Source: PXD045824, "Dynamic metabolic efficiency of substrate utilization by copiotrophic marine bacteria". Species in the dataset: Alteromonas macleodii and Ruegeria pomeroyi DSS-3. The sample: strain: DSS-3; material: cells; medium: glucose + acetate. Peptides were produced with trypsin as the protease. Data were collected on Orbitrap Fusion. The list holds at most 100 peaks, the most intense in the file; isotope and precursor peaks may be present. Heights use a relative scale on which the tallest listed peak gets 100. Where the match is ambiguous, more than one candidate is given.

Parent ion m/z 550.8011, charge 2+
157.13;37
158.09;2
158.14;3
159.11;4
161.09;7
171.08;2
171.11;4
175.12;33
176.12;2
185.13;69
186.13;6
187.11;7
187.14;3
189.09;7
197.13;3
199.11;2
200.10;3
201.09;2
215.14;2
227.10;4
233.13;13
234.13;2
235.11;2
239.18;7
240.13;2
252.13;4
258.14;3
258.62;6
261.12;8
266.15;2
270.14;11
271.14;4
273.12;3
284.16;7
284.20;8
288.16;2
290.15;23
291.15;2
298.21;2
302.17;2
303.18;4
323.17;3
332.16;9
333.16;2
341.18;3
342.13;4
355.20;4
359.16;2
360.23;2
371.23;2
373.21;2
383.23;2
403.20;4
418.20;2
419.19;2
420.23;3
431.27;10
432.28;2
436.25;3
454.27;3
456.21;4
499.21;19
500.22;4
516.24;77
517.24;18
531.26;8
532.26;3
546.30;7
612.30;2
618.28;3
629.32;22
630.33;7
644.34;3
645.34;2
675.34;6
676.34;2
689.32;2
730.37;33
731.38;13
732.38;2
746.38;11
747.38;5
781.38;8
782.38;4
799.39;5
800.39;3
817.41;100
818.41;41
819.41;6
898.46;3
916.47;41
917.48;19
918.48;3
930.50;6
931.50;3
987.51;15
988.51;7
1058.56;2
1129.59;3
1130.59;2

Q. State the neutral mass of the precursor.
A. 1099.588 Da [(m/z − 1.00728) × 2].

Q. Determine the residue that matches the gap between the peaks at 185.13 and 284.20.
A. For a gap of 99.07, the match is valine (V), with residue mass 99.07.

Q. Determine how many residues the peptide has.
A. The peptide has 10 residues.

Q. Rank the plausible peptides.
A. LAVSTLPEDR
Probability correct: 99%

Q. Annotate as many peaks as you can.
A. y7 817.41, y4 516.24, b2 185.13, y8 916.47, y7+i 818.41, a2 157.13, y1 175.12, y6 730.37, y2 290.15, y5 629.32, y8+i 917.48, y4-NH3 499.21, y4+i 517.24, y9 987.51, y6+i 731.38, VST-H2O internal 270.14, b3 284.20, y9+i 988.51, VS internal 187.11, y5+i 630.33, STL-H2O internal 284.16, y7+2i 819.41, b2+i 186.13, y7-H2O 799.39, PED internal 342.13, y4-NH3+i 500.22, VS-CO internal 159.11, PE internal 227.10, AV internal 171.11, TL-H2O internal 197.13, AVS internal 258.14, y7-H2O+i 800.39, TL-CO internal 187.14, y8+2i 918.48, y2-NH3 273.12, b5-H2O 454.27, a2+i 158.14, y8-H2O 898.46, VST internal 288.16, y1-NH3 158.09, y3 419.19, y2+i 291.15, y1+i 176.12, TL internal 215.14, PE-CO internal 199.11, b4 371.23, AVS-H2O internal 240.13, STL internal 302.17, y5-NH3 612.30, y6+2i 732.38
Likely interfering peptide: STPYAAQLAAEDAGRK [z=3] - b2 189.09, y3 360.23, y4 431.27, y5 546.30, y6 675.34, y7 746.38, y9 930.50, y10 1058.56, y11 1129.59